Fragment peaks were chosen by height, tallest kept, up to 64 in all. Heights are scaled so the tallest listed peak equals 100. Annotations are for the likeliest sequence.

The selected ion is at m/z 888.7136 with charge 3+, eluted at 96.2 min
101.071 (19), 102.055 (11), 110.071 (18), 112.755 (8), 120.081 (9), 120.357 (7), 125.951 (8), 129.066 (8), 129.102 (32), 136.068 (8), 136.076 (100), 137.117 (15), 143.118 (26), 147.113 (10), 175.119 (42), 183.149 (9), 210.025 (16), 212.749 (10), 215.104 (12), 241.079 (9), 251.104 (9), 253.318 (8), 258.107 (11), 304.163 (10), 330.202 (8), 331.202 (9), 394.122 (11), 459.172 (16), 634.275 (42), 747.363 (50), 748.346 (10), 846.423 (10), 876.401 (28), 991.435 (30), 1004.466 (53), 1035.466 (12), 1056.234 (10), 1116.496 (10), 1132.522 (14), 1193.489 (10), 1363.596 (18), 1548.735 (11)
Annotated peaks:
immonium Q 101.071
immonium E 102.055
GA internal 129.066
immonium Y 136.076
y1 175.119
a2 251.104
EQ internal 258.107
y2 304.163
b3 394.122
y5 634.275
y6 747.363
y7 876.401
y9 1004.466
y10 1132.522
First choice: YDDM(ox)ATC(cam)MKAVTEQGAELSNEER - 0.45 or YDDMATC(cam)M(ox)KAVTEQGAELSNEER - 0.40
Same sequence; the site is what is uncertain.

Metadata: Sample species: Homo sapiens. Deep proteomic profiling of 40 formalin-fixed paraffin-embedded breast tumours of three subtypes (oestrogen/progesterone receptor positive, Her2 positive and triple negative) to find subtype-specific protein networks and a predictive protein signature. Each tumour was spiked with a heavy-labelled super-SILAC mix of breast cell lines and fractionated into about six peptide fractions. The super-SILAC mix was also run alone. Experimental condition: material: breast tumour tissue (FFPE) spiked with super-SILAC mix. Enzyme: trypsin. Fragmentation | HCD.